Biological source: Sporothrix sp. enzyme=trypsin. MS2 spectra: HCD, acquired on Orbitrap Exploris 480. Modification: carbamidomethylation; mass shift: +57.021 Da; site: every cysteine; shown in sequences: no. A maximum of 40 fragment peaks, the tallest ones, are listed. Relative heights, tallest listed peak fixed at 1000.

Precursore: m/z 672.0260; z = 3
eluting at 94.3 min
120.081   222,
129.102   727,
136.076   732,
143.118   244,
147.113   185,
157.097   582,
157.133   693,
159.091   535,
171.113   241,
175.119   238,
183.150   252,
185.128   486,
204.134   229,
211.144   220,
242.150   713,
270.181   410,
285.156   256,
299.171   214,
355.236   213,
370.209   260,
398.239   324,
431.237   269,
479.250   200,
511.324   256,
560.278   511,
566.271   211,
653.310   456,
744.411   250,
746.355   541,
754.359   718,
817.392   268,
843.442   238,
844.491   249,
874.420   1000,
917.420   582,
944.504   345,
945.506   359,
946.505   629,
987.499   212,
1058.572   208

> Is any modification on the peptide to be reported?
No reportable modification.

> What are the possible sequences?
  IGIAAQMTGLALGAWENAAR | very high

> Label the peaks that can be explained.
175.119 is y1; 431.237 is y4; 560.278 is y5; 746.355 is y6; 817.392 is y7; 874.420 is y8; 987.499 is y9; 171.113 is b2; 355.236 is b4; 843.442 is b9; 143.118 is a2; 242.150 is int(GIA); 159.091 is immonium W

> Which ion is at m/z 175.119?
It is y1 at m/z 175.119: the last residue (R), charge 1+.

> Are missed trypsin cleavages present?
None present.

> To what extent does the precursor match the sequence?
The theoretical value, m/z 672.0228, yields a relative error of +4.8 ppm.

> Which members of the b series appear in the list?
b2, b4 and b9.